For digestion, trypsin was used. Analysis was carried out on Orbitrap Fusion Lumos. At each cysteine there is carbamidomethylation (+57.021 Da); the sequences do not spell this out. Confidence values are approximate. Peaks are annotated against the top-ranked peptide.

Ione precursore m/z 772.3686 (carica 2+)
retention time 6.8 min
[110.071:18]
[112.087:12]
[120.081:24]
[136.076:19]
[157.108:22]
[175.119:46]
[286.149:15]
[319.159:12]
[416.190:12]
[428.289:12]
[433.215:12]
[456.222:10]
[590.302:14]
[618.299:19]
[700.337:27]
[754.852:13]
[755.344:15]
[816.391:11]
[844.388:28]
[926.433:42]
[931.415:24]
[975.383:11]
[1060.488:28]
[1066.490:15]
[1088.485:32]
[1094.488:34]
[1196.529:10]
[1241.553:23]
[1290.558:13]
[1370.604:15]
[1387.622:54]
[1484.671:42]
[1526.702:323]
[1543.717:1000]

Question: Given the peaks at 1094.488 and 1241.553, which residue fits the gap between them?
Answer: Gap of 147.065 observed, consistent with residue mass 147.068 for phenylalanine (F).

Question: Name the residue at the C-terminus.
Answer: Arginine, written R.

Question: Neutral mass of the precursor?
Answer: Neutral mass = 2 × (m/z − 1.00728) = 1542.723 Da.

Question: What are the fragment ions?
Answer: 112.087 = immonium R-NH3; 120.081 = immonium F; 136.076 = immonium Y; 157.108 = y1-H2O; 175.119 = y1; 286.149 = y2-NH3; 433.215 = y3-NH3; 590.302 = a5; 618.299 = b5; 700.337 = y5; 816.391 = a7; 844.388 = b7; 926.433 = y7; 931.415 = b8; 1066.490 = a9; 1094.488 = b9; 1241.553 = b10; 1290.558 = y10; 1370.604 = y11-NH3; 1387.622 = y11; 1543.717 = p

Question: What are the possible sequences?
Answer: RPSNYPESYFQR
Est. probability: 0.99
Other candidates: none

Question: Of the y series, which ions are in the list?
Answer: y1, y5, y7, y10 and y11.